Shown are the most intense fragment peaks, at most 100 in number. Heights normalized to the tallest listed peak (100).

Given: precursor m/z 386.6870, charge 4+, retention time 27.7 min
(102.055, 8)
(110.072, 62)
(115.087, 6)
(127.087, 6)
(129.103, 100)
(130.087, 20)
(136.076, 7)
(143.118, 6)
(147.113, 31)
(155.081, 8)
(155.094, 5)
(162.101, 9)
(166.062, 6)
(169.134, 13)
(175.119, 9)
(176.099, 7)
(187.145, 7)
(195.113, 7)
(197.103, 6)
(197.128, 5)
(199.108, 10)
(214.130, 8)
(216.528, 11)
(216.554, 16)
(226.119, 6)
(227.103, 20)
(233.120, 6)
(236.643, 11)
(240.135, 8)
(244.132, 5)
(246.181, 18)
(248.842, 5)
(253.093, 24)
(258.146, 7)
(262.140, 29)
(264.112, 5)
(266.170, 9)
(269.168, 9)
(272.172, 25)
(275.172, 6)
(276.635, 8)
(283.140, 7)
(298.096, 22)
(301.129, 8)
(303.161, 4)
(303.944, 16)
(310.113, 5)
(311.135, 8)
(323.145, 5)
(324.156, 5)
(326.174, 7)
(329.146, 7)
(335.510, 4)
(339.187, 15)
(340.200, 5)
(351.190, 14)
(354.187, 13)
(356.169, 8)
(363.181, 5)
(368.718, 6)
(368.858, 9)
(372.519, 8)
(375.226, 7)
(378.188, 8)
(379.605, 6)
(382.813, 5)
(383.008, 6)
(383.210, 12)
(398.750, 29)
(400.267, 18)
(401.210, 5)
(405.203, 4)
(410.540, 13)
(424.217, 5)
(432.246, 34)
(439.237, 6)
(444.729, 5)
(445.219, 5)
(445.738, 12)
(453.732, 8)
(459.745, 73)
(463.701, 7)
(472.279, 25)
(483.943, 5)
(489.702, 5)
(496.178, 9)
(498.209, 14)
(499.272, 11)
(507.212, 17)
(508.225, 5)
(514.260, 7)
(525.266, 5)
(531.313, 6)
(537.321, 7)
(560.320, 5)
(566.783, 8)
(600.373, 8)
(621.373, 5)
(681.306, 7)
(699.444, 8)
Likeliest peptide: DHGADVHHGSVGLDK, 0.99
Chemical formula: C64H98N22O23 | Intensity explained: 31% | Bonds covered: 9 of 14 | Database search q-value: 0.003
Peak annotations: 147.113 is y1 | 262.140 is y2 | 375.226 is y3 | 432.246 is y4 | 531.313 is y5 | 253.093 is b2 | 310.113 is b3 | 496.178 is b5 | 463.701 is b9 2+ | 507.212 is b10 2+ | 129.103 is y1-H2O | 130.087 is y1-NH3 | 244.132 is y2-H2O | 498.209 is b10-H2O 2+ | 110.072 is H immonium

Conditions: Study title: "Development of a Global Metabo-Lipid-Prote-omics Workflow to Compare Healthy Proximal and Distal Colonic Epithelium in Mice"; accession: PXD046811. Species of origin: Mus musculus. Experimental condition: genotype: wild type; health: healthy. Digestion of the proteins employed trypsin. Fragmentation: HCD; instrument: Q Exactive HF-X.